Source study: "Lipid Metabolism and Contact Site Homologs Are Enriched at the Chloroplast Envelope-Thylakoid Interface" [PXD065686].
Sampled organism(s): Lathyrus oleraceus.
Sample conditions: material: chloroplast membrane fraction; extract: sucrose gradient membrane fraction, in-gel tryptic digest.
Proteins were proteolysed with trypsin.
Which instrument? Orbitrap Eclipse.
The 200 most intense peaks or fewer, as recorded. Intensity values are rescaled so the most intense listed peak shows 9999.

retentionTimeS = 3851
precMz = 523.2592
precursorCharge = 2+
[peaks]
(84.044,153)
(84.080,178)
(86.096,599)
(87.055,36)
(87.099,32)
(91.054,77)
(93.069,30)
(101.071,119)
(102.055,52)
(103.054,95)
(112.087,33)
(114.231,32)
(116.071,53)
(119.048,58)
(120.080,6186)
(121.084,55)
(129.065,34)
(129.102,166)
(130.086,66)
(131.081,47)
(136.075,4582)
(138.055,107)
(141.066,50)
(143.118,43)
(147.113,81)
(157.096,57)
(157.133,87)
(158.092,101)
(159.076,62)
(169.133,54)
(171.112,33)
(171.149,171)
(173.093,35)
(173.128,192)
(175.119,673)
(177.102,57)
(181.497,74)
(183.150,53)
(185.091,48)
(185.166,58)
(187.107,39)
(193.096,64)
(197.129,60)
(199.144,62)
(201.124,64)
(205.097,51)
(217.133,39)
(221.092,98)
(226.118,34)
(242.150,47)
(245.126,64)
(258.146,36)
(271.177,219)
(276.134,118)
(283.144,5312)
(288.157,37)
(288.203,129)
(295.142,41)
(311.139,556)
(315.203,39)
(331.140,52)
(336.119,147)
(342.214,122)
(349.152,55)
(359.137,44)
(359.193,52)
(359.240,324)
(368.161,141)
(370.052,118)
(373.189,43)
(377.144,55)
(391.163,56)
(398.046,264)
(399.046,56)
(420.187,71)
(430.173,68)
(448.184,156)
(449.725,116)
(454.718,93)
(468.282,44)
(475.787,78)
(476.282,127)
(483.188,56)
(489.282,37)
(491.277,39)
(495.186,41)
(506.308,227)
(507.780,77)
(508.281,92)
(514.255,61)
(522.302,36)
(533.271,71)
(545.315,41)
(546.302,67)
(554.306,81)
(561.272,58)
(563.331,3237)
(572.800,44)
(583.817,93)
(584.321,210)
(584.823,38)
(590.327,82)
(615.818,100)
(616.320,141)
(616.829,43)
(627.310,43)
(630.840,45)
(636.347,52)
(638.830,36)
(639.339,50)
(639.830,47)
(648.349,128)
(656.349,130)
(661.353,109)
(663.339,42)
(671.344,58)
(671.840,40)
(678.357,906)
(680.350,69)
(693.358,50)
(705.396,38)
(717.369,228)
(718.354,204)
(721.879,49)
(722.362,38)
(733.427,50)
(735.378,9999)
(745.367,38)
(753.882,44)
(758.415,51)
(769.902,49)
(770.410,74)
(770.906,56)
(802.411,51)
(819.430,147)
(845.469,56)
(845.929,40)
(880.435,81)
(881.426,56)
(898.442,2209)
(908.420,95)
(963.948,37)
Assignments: 175.119 y(1), 288.203 y(2), 359.240 y(3), 506.308 y(4), 563.331 y(5), 678.357 y(6), 735.378 y(7), 898.442 y(8), 449.725 y(8)++, 311.139 b(2), 368.161 b(3), 483.188 b(4), 158.092 y(1)-NH3, 271.177 y(2)-NH3, 342.214 y(3)-NH3, 489.282 y(4)-NH3, 546.302 y(5)-NH3, 717.369 y(7)-H2O, 718.354 y(7)-NH3, 880.435 y(8)-H2O, 283.144 a(2), 514.255 precursor-H2O++, 177.102 internal GF-CO, 193.096 internal YG-CO, 205.097 internal GF, 221.092 internal YG, 276.134 internal GFA, 336.119 internal YGD, 377.144 internal GDGF, 391.163 internal DGFA, 86.096 Imm-L/I, 112.087 Imm-R-NH3, 120.080 Imm-F, 136.075 Imm-Y, 87.099 Imm-L/I 13C, 121.084 Imm-F 13C
Peptide: FYGDGFAIR [very high]
Mods: none; Formula: C50H68N12O13; Calculated mass: 1044.5029 Da; Error: +0.9 ppm; Intensity explained: 83%; Bonds covered: 8 of 8; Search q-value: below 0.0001; From protein: Uncharacterized protein (KIW84_064018, A0A9D5AAH8); Protein's organism: Pisum sativum; Neutral mass: 1044.504 Da